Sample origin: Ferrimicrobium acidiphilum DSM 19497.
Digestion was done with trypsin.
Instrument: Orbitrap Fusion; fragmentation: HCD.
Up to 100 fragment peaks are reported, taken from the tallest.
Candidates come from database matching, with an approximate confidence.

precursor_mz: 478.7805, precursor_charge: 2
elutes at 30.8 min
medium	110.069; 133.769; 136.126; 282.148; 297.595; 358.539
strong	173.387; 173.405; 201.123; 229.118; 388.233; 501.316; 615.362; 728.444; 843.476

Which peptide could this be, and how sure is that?
LDLNLGGVR
ID confidence: 0.99

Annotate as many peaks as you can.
{"a_2": 201.123, "b_2": 229.118, "y_4": 388.233, "y_5": 501.316, "y_6": 615.362, "y_7": 728.444, "y_8": 843.476}